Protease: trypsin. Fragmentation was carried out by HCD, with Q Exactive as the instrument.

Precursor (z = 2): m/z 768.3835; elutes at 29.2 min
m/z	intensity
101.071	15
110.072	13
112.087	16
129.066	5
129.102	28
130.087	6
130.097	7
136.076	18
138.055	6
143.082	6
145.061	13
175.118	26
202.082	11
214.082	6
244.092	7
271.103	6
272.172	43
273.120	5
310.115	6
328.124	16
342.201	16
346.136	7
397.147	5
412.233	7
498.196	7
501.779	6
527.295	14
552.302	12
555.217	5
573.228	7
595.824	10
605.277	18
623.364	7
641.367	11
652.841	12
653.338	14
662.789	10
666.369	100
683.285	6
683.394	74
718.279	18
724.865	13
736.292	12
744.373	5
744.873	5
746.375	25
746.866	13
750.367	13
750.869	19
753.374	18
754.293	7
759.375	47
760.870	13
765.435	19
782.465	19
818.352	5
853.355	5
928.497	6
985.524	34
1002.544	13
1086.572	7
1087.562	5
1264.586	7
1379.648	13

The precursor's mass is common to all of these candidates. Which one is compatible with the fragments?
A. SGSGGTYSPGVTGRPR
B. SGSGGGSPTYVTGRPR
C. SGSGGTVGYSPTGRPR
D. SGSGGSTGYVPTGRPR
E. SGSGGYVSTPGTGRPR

D fits best. The number of matched b and y ions is 8 for A, 8 for B, 10 for C, 15 for D and 9 for E.

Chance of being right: 0.99
Interpreted peaks: 112.087 (imm. R-NH3); 136.076 (imm. Y); 145.061 (b2); 175.118 (y1); 202.082 (internal-GSG); 214.082 (b3-H2O); 271.103 (b4-H2O); 272.172 (y2); 328.124 (b5-H2O); 346.136 (b5); 412.233 (internal-PTGR); 501.779 (y9²⁺); 552.302 (y10²⁺); 573.228 (b8-H2O); 595.824 (y11²⁺); 652.841 (y13²⁺); 653.338 (y13²⁺ 13C); 666.369 (y6-NH3); 683.394 (y6); 724.865 (y15²⁺); 736.292 (b9-H2O); 754.293 (b9); 759.375 (p-H2O²⁺); 765.435 (y7-NH3); 782.465 (y7); 853.355 (b10); 928.497 (y8-NH3); 985.524 (y9-NH3); 1002.544 (y9); 1086.572 (y10-NH3); 1264.586 (b14)